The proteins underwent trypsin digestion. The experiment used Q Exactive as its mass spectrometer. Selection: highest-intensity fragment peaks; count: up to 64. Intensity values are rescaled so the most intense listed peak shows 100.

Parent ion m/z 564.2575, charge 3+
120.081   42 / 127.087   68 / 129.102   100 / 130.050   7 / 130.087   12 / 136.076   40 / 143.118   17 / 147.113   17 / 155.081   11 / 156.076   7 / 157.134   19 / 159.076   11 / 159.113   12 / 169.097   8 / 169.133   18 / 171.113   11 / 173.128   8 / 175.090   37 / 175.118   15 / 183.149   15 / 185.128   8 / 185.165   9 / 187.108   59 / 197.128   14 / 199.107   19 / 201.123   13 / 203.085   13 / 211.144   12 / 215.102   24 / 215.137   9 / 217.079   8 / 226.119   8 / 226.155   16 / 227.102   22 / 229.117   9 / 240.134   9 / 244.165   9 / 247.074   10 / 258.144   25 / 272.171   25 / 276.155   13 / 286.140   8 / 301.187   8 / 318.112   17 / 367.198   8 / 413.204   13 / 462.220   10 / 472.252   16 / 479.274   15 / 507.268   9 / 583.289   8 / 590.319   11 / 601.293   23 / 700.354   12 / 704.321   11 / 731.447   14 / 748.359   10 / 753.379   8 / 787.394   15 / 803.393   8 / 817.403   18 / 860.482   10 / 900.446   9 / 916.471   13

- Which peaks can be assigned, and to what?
  147.113 = y1+ +K; 276.155 = y2+ +E; 462.220 = y4+ +AD; 590.319 = y5+ +K; 753.379 = y6+ +Y; 900.446 = y7+ +F; 203.085 = b2+ +AM; 318.112 = b3+ +D; 129.102 = y1-H2O+; 130.087 = y1-NH3+; 258.144 = y2-H2O+; 175.090 = a2+; 286.140 = DVA internal; 120.081 = imm. F; 136.076 = imm. Y

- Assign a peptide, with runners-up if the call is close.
  AMDVASSEFYKADEK
P(correct): 0.99

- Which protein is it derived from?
  Enolase (ENO, Q9HDT3, Alternaria alternata), residues 244 to 258 (not unique: other genes encoding it, 1).

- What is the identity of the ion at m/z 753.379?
  m/z 753.379 is due to y6+, that is, the last 6 residues (YKADEK), charge 1+.

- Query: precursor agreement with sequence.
  That is an error of -2.9 ppm, since the calculated m/z is 564.2591.

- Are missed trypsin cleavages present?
  Count: 1. Location: after K11.